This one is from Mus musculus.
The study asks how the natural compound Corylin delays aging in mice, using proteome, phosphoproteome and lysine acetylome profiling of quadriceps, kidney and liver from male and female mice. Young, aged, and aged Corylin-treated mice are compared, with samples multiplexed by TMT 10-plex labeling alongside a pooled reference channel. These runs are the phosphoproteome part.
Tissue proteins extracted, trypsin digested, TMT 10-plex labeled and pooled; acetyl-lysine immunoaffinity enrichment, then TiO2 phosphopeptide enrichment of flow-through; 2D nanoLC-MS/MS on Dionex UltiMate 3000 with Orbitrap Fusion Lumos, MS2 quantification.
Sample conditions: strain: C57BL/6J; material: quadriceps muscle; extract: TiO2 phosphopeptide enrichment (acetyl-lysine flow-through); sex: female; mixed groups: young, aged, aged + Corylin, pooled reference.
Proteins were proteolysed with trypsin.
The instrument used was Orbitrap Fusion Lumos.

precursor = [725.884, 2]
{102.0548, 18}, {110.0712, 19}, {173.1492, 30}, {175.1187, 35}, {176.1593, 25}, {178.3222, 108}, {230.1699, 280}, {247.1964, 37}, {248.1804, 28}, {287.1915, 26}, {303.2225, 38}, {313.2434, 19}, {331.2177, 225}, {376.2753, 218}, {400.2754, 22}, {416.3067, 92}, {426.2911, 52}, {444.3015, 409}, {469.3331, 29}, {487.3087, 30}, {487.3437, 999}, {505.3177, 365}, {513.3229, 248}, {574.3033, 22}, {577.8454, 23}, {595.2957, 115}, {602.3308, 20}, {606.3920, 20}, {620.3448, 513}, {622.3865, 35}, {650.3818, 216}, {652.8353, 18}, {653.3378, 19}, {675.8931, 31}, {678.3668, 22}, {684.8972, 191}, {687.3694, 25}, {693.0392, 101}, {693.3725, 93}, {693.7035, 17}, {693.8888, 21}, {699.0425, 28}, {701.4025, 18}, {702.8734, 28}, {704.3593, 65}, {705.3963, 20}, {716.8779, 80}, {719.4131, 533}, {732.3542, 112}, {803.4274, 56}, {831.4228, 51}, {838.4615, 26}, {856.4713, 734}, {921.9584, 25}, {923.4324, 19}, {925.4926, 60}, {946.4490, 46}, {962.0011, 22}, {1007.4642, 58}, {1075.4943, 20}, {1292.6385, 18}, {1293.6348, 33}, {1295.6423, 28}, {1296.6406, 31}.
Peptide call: (tmt)-TIC(triox)HVDEK(tmt)
Match probability: 0.90
Chemical formula: C55[13C]8H105N13[15N]2O21S
Calculated mass: 1449.7539 Da
Share of listed intensity explained: 60%
Cleavages seen: 7 of 7
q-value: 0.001
Precursor neutral mass: 1449.753 Da
Stretches of unproven order: none
Peak labels:
mz,ion
376.2753,y1
505.3177,y2
620.3448,y3
719.4131,y4
856.4713,y5
1007.4642,y6
331.2177,b1
444.3015,b2
595.2957,b3
732.3542,b4
831.4228,b5
946.4490,b6
1075.4943,b7
487.3087,y2-H2O
602.3308,y3-H2O
701.4025,y4-H2O
838.4615,y5-H2O
426.2911,b2-H2O
303.2225,a1
416.3067,a2
704.3593,a4
803.4274,a5
716.8779,precursor-H2O(2+)
102.0548,immonium E
110.0712,immonium H
230.1699,cleaved tag